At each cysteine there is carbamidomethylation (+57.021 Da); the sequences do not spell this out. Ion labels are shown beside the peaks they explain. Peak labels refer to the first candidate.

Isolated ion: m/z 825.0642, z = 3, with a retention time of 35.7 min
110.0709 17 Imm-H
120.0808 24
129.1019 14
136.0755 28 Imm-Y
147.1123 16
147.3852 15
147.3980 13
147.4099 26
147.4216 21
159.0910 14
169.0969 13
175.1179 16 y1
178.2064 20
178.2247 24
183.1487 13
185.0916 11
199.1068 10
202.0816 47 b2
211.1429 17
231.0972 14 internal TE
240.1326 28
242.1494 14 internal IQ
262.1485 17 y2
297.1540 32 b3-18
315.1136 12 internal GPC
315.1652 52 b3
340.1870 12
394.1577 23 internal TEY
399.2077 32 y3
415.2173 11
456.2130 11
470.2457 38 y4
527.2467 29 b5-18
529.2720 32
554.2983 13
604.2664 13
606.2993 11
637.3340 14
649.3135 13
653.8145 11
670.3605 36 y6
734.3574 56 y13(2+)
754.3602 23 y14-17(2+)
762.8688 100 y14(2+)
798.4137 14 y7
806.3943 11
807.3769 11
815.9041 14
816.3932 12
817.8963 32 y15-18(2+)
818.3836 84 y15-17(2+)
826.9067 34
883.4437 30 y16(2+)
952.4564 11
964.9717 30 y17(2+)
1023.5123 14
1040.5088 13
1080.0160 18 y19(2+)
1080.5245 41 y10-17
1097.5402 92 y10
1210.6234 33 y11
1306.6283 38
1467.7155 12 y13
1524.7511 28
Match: NSLTEYIQGPCIGNQQSLAHSR (0.99)
PTMs: only the fixed ones | Theoretical neutral mass: 2472.1816 Da | Intensity explained: 62% | Bond coverage: 14 of 21 | Observed mass: 2472.171 Da

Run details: Recorded for this sample: run type: standard; material: synthetic tryptic peptide pool. Fragment spectra were generated by HCD and measured on Orbitrap Fusion ETD. The sample consists of synthetic peptides.